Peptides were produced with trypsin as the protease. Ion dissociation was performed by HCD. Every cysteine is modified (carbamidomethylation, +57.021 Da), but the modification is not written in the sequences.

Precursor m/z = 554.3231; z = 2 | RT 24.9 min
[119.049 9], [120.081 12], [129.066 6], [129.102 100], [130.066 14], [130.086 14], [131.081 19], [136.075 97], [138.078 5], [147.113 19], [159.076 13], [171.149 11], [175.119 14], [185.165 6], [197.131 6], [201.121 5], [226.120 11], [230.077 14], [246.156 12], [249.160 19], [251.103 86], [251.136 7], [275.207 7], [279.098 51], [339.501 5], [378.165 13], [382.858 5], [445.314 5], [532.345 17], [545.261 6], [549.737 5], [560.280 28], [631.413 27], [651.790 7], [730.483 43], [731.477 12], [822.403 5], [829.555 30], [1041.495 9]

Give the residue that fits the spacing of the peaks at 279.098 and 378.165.
The gap is 99.067, which matches valine (V), residue mass 99.068.

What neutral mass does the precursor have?
In daltons, 1106.632, from (m/z − 1.00728) × 2.

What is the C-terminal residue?
Lysine, written K.

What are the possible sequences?
DYVVVSGLKK
Assignment confidence: firm, 99%

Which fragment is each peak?
ion	m/z
y1-H2O	129.102
y1-NH3	130.086
imm. Y	136.075
y1	147.113
a2	251.103
y2	275.207
b2	279.098
b3	378.165
y4	445.314
y5	532.345
y6	631.413
y7	730.483
y8	829.555

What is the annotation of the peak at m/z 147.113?
m/z 147.113 is assigned as y1, that is, the last residue (K), charge 1+.

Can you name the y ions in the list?
y1, y2, y4, y5, y6, y7 and y8.